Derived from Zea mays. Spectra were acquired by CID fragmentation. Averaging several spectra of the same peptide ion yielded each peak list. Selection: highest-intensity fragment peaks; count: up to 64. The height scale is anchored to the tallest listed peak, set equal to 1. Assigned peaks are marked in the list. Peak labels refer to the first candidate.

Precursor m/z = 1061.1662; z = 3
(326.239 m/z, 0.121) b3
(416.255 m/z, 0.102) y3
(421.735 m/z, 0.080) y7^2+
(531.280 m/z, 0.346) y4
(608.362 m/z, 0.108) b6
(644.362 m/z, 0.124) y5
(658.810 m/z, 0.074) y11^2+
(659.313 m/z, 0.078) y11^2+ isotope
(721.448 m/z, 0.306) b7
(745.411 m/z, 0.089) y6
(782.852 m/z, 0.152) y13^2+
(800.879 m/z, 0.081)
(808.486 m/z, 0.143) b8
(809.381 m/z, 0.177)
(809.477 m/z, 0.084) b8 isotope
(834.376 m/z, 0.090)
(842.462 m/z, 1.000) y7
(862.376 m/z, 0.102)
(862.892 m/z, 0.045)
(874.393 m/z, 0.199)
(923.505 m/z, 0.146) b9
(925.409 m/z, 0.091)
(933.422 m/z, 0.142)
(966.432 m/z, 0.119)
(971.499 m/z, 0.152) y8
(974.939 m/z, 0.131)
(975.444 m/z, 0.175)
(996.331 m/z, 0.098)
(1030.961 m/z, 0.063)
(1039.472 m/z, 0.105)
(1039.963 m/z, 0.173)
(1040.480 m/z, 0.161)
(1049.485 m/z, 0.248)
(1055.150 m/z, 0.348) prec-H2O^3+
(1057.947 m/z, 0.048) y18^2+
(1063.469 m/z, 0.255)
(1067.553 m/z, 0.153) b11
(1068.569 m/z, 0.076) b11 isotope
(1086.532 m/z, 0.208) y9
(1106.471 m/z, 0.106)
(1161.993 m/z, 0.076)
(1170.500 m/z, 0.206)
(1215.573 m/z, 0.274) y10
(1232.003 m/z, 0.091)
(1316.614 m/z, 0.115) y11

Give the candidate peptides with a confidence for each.
  LIVGPQLSDGSYNDGTM(ox)TTEDEPTLDQLR (99%)

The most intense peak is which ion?
mz=842.462; ion=y7; description=the last 7 residues (PTLDQLR), charge 1+

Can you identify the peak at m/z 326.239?
The m/z 326.239 peak is b3, meaning the first 3 residues (LIV), charge 1+.

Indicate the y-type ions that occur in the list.
y3, y4, y5, y6, y7, y8, y9, y10, y11, y13 and y18.

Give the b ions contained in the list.
b3, b6, b7, b8, b9 and b11.